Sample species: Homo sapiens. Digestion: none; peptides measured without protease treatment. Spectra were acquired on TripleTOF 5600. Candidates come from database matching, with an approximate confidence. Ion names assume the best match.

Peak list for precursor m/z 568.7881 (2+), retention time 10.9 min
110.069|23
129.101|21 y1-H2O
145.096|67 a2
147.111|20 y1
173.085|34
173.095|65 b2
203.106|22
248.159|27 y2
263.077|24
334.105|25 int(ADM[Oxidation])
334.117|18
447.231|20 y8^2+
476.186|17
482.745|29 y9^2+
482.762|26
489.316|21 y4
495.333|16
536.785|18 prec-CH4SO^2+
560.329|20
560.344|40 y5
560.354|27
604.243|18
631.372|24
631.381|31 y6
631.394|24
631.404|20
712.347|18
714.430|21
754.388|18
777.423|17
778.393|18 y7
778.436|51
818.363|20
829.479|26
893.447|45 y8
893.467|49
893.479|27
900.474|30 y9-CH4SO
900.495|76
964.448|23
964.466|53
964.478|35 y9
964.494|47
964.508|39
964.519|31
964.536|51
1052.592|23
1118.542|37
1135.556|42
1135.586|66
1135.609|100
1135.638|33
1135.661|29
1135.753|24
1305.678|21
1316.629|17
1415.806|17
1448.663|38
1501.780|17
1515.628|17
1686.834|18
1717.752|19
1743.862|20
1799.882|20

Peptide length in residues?
Peptide length = 11 residues.

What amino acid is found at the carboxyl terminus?
Lysine (K).

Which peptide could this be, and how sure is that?
TAADM[Oxidation]AAQITK
Confidence in the match: secure

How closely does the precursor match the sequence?
Theory gives m/z 568.7844; the error is then +6.4 ppm.

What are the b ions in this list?
b2.

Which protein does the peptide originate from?
HLA class I histocompatibility antigen, A alpha chain (HLA-A, P04439), residues 158 to 168 (other genes whose proteins hold it: 1).